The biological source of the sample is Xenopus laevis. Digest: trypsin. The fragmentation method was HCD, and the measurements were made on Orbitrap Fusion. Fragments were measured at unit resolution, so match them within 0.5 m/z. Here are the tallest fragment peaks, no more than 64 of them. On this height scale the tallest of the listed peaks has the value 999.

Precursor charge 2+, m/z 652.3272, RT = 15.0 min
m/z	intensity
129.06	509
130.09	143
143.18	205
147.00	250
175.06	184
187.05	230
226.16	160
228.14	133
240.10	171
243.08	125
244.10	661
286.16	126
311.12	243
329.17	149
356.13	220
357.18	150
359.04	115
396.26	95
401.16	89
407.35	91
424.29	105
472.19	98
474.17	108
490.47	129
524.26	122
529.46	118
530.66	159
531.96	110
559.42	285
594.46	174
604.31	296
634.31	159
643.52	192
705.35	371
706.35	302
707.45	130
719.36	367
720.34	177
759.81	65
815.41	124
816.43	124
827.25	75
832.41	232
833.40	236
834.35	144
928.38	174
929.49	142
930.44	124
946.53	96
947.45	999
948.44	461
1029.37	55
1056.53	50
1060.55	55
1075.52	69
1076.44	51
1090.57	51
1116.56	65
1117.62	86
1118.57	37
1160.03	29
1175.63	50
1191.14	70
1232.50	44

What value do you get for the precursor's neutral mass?
Mass (neutral) 1302.640 Da, computed as (m/z − 1.00728) × 2.

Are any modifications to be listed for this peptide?
None.

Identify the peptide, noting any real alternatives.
{"ADGIDIDTEAKR": 0.99}

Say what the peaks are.
947.45 → y8
244.10 → b3
948.44 → y8 iso1
719.36 → y6
604.31 → y5
559.42 → y10++
832.41 → y7
187.05 → b2
356.13 → y3-H2O
643.52 → parent-H2O++
175.06 → y1
720.34 → y6 iso1
329.17 → a4
286.16 → y2-NH3
815.41 → y7-NH3
474.17 → y8++
472.19 → b5
1117.62 → y10
1060.55 → y9
1232.50 → y11
1118.57 → y10 iso1

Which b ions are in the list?
b2, b3 and b5.